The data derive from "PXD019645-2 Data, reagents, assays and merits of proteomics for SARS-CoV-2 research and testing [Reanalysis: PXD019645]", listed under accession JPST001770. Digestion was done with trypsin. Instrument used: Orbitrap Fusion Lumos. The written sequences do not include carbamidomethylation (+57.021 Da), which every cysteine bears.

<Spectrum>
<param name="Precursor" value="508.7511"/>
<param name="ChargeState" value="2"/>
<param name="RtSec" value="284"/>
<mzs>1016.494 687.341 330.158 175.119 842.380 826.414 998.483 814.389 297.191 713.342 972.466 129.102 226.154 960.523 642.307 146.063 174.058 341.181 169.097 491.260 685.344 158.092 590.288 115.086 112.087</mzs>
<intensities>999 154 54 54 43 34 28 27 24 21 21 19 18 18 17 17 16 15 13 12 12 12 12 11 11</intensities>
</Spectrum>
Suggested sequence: (+42.01)-MRPGTGAER
Confidence: firm, 99%
Molecular formula: C40H69N15O14S
Error: +0.7 ppm
Cleavages seen: 6 of 8
Measured neutral mass: 1015.488 Da
Stretches of unproven order: G4-G6
Explained peaks: 112.087 is immonium R-NH3, 146.063 is a1, 158.092 is y1-NH3, 174.058 is b1, 175.119 is y1, 330.158 is b2, 590.288 is y6, 642.307 is b6, 685.344 is a7, 687.341 is y7, 713.342 is b7, 814.389 is a8, 826.414 is y8-NH3, 842.380 is b8, 1016.494 is p